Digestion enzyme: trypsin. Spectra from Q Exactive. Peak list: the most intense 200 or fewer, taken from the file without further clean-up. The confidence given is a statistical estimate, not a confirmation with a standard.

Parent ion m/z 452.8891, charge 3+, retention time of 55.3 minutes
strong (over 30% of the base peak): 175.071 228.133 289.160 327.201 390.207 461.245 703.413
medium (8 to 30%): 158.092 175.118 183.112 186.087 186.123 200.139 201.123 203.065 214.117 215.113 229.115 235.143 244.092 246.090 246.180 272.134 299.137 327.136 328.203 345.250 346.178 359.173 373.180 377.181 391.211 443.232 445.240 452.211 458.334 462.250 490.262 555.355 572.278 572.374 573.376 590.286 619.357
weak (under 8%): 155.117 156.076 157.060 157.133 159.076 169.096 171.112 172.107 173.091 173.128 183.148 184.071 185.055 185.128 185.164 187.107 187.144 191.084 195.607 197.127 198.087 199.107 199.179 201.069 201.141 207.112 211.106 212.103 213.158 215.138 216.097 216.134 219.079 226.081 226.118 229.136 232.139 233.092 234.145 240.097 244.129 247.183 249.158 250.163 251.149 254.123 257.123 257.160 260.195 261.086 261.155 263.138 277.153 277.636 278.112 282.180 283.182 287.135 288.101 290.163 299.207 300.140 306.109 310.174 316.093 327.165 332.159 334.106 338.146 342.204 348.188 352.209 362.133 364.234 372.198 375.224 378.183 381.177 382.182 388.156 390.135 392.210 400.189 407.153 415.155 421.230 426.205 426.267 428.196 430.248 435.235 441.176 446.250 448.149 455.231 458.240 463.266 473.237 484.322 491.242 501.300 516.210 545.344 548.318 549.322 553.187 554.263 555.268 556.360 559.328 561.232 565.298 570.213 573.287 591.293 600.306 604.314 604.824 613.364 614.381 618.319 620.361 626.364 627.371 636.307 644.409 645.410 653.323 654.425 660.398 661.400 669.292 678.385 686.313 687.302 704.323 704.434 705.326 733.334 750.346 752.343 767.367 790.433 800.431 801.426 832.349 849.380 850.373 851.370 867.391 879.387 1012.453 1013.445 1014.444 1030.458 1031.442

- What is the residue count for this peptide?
  Residues: 12.

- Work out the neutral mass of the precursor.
  1355.645 Da, from (m/z − 1.00728) × 3.

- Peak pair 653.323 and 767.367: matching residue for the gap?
  Observed 114.044, residue mass 114.043, matched to asparagine (N).

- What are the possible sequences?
  INVYYNEATGGR, 99%

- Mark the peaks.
  175.118 y1 | 232.139 y2 | 289.160 y3 | 390.207 y4 | 195.607 y4 2+ | 461.245 y5 | 590.286 y6 | 704.323 y7 | 867.391 y8 | 1030.458 y9 | 377.181 y10 3+ | 228.133 b2 | 327.201 b3 | 490.262 b4 | 653.323 b5 | 767.367 b6 | 158.092 y1-NH3 | 215.113 y2-NH3 | 272.134 y3-NH3 | 372.198 y4-H2O | 373.180 y4-NH3 | 443.232 y5-H2O | 572.278 y6-H2O | 287.135 y6-NH3 2+ | 686.313 y7-H2O | 687.302 y7-NH3 | 849.380 y8-H2O | 1012.453 y9-H2O | 211.106 b2-NH3 | 310.174 b3-NH3 | 473.237 b4-NH3 | 750.346 b6-NH3 | 879.387 b7-NH3 | 200.139 a2 | 299.207 a3 | 159.076 internal TG | 173.091 internal AT | 186.123 internal NV-CO | 198.087 internal TGG-H2O | 214.117 internal NV | 216.097 internal TGG | 226.081 internal NE-H2O | 235.143 internal VY-CO | 244.092 internal NE | 263.138 internal VY | 278.112 internal YN | 407.153 internal YNE | 441.176 internal YYN | 570.213 internal YYNE | 201.141 a2 iso1 | 229.136 b2 iso1 | 290.163 y3 iso1 | 328.203 b3 iso1 | 391.211 y4 iso1 | 392.210 y4 iso2 | 462.250 y5 iso1 | 591.293 y6 iso1 | 705.326 y7 iso1